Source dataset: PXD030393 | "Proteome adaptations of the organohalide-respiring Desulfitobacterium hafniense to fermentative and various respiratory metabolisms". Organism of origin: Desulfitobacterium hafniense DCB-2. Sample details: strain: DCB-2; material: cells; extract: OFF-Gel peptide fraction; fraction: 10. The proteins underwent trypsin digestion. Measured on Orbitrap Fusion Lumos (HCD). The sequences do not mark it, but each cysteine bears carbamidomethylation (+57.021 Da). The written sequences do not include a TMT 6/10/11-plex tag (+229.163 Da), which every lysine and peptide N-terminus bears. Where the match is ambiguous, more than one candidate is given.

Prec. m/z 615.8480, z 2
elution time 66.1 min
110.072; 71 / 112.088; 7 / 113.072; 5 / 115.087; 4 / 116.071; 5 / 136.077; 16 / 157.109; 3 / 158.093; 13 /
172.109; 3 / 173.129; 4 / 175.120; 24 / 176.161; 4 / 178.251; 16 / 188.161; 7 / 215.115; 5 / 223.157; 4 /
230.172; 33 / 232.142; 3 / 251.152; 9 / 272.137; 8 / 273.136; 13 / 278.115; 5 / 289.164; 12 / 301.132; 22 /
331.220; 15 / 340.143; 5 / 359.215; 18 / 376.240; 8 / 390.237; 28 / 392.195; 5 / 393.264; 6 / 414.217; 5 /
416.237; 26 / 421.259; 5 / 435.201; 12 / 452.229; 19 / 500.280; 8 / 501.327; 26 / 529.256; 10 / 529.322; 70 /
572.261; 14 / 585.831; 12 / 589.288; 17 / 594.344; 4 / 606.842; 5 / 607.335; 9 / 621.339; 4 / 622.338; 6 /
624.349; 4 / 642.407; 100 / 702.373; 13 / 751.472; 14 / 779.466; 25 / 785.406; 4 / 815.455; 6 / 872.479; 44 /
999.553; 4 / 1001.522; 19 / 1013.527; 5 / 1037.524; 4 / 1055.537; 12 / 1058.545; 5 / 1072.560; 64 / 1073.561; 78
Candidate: EGLLHYGGR
P(correct): 99%
Modified residues: only the fixed ones; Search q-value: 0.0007; From protein: D-alanine--D-alanyl carrier protein ligase (dltA, B8FZF0); Position in protein: 392-400; Organism: Desulfitobacterium hafniense; Precursor neutral mass: 1229.681 Da; Order taken from the database: none
Matched peaks: 175.120 y1 +R; 232.142 y2 +G; 289.164 y3 +G; 452.229 y4 +Y; 589.288 y5 +H; 702.373 y6 +L; 815.455 y7 +L; 872.479 y8 +G; 359.215 b1 +E; 416.237 b2 +G; 529.322 b3 +L; 642.407 b4 +L; 779.466 b5 +H; 390.237 b5²⁺; 999.553 b7 +YG; 500.280 b7²⁺; 157.109 y1-H2O; 158.093 y1-NH3; 215.115 y2-NH3; 272.137 y3-NH3; 435.201 y4-NH3; 572.261 y5-NH3; 331.220 a1; 501.327 a3; 751.472 a5; 606.842 parent-H2O²⁺; 607.335 parent-NH3²⁺; 223.157 internal LH-CO; 251.152 internal LH; 273.136 internal HY-CO; 278.115 internal YGG; 301.132 internal HY; 414.217 internal LHY; 421.259 internal GLLH; 110.072 imm(H); 112.088 imm(R-NH3); 136.077 imm(Y); 230.172 tag ion